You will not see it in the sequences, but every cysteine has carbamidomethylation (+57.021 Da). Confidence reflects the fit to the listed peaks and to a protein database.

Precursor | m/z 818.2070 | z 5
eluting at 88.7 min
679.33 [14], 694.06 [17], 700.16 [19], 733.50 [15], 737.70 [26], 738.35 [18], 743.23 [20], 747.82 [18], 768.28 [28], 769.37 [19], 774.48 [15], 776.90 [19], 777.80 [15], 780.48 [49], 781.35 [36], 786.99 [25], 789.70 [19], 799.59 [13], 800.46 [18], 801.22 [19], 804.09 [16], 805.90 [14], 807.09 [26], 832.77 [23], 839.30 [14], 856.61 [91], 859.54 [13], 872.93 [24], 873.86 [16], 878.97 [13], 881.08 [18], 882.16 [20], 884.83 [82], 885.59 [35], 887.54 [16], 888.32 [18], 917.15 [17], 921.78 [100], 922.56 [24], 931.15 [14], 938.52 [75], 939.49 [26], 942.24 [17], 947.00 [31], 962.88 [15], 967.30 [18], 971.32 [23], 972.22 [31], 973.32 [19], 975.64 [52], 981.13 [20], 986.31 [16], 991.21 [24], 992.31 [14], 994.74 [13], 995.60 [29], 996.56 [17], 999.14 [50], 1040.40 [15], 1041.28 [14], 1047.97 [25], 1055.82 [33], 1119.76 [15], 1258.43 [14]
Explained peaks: y(7) 768.28 | b(13)(2+) 774.48 | b(18)(2+) 981.13 | y(18)(2+) 995.60
Proposed sequence: GMNTFLFRPHCGEAGALTHLMTAFMIADDISHGLNLK (0.90)
Modified residues: only the fixed ones
Elemental formula: C180H280N50O51S4
Theoretical neutral mass: 4085.9736 Da
Mass error: +6.1 ppm
Matched intensity: 6%
Measured neutral mass: 4085.999 Da
Residues the ladder does not order: G1-E13, A14-T18, L20-I30, S31-K37

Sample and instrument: Cleaved with trypsin. The fragments were produced by CID. Expect fragment mass errors of up to 0.5 m/z.